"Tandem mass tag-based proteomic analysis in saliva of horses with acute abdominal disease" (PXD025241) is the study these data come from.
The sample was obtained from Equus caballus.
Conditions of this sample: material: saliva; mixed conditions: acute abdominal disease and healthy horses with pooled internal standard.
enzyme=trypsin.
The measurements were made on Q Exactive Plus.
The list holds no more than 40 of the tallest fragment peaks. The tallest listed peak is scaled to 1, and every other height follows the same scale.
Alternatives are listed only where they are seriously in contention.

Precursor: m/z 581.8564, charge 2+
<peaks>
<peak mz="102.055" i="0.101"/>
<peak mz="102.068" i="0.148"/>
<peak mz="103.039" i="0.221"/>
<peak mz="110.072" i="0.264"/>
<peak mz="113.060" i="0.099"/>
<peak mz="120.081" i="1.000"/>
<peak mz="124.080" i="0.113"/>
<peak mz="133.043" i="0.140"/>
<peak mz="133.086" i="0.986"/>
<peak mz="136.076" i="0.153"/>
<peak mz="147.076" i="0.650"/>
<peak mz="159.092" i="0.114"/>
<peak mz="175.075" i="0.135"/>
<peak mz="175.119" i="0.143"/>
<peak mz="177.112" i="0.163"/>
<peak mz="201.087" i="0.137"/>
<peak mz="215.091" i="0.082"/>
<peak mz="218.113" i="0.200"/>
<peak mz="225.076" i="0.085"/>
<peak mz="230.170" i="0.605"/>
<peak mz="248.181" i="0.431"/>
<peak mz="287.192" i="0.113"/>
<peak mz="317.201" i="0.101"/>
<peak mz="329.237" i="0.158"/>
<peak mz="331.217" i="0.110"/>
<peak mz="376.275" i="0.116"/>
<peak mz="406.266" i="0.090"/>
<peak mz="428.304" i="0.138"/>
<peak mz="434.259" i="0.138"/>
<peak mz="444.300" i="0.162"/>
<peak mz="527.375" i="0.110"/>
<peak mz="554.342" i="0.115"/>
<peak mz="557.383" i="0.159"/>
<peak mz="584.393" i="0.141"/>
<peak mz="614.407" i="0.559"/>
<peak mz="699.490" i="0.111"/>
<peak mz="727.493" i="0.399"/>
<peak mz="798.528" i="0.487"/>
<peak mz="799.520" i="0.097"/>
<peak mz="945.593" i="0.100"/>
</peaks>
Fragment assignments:
147.076,y1+
218.113,y2+
331.217,b1+
444.300,b2+
557.383,b3+
614.407,b4+
727.493,b5+
798.528,b6+
945.593,b7+
201.087,y2-NH3+
120.081,imm. F
230.170,cleaved tag
Suggested sequence: (+229.16)-TLLGLAFAQ
How sure: very strong
Calculated mass: 1161.6960 Da
Precursor error: +1.9 ppm
Matched intensity: 49%
Backbone bonds with an ion: 8 of 8
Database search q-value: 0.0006
Taxon: Equus caballus
Observed mass: 1161.698 Da